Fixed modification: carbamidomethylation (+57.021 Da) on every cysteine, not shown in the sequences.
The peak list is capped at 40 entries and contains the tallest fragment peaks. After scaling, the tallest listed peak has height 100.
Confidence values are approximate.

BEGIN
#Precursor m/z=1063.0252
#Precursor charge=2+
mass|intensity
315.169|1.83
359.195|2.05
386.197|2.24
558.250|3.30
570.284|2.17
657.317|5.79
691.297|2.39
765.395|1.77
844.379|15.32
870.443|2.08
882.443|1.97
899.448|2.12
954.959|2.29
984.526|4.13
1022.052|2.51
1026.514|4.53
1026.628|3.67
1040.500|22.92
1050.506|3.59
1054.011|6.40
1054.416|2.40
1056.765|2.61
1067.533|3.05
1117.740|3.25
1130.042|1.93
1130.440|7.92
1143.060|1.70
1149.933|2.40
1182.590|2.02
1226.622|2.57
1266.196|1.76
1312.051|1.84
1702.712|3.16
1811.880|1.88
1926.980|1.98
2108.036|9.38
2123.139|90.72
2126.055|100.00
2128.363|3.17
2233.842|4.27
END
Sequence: QSVAN(deam)GVEISVPVPSDADSPR [strong, 85%] or anything else [very weak, 15%]
Monoisotopic mass: 2124.0335 Da | Precursor error: +1.1 ppm | Share of listed intensity explained: 21% | Backbone bonds with an ion: 9 of 20 | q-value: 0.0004 | Protein's organism: Mus musculus | Neutral mass: 2124.036 Da | Order taken from the database: Q1-V3, N5-G6, E8-I9, P14-R21
Marked peaks:
mz,ion
1040.50,y(10)
844.38,y(8)
1054.01,parent-H2O++
657.32,b(7)
558.25,b(6)
1067.53,b(11)-H2O
1226.62,y(12)
386.20,b(4)
570.28,y(11)++
899.45,b(9)
870.44,y(17)++
1182.59,b(12)
315.17,b(3)

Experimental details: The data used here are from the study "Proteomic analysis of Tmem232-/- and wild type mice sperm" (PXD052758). Origin (species): Mus musculus. Experimental condition: material: sperm from caudal epididymis; time: 8 weeks old; multiplexed genotypes: Tmem232 knockout and wild type. Digestion protease: trypsin. Spectra were acquired on timsTOF Pro. Multiply charged fragments may be listed at their singly charged m/z, since the data were charge-deconvoluted.